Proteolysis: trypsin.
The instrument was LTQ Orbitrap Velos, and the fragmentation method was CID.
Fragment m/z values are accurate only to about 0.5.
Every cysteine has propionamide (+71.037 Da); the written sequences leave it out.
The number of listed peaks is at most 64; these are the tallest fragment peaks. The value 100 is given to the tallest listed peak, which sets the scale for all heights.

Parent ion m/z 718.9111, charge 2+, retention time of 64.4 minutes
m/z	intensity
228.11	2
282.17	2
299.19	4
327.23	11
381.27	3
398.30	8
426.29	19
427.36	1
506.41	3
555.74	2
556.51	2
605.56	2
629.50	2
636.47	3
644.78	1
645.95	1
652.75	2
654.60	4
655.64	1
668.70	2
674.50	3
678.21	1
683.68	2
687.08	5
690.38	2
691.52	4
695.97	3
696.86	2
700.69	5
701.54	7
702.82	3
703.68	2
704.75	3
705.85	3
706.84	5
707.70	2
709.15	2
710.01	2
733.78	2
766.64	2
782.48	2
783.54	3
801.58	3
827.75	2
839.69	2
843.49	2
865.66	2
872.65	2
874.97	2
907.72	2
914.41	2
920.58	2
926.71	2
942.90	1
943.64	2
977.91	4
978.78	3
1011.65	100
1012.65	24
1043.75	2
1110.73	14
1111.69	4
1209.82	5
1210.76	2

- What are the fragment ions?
  801.58 y7, 1011.65 y9 +PL, 1110.73 y10 +V, 1209.82 y11 +V, 605.56 y11(2+), 228.11 b3 +AGV, 327.23 b4 +V, 426.29 b5 +V, 398.30 a5, 427.36 b5+i, 1012.65 y9+i, 1111.69 y10+i, 1210.76 y11+i

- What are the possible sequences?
  AGVVVPLFSVYSAK
Confidence in the match: 0.99
Next best: none

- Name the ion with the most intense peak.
  What appears at m/z 1011.65 is y9, namely the last 9 residues (PLFSVYSAK), charge 1+.

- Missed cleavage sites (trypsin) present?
  The peptide contains none.